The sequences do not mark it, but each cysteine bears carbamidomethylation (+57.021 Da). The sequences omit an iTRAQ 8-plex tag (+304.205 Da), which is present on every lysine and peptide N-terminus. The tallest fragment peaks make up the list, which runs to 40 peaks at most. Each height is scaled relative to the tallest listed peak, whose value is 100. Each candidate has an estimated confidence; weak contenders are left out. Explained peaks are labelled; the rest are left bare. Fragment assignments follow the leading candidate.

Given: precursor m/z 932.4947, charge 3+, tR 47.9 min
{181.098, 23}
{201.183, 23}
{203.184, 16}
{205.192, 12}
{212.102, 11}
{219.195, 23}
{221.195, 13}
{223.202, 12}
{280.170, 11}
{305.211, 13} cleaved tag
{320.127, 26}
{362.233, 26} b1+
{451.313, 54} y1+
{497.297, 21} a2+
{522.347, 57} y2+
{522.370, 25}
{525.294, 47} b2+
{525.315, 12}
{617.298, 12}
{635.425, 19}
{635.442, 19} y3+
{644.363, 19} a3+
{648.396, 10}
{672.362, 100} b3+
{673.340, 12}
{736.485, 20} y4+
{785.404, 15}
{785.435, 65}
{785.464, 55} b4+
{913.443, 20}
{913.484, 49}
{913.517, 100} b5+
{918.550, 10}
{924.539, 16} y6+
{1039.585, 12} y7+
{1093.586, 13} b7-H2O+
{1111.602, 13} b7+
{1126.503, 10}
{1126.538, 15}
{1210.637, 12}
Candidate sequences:
1. GYFIQPTVFGDVQDGMTIAK - 0.99
Mods: only the fixed ones; Chemical formula: C114[13C]14H199N29[15N]2O36S; Precursor mass error: -7.2 ppm; Cleavages seen: 12 of 19; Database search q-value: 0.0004; Protein: Aldehyde dehydrogenase domain-containing protein (ALDH2, A0ABI8ADG5); Protein positions: 395-414; Protein's organism: Felis catus; Measured neutral mass: 2794.462 Da

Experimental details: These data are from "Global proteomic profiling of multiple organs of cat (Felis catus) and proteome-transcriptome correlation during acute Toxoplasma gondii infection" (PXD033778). Sample species: Felis catus. Recorded for this sample: time: 7 days post-infection. Digestion: trypsin. The peptides were measured on TripleTOF 5600.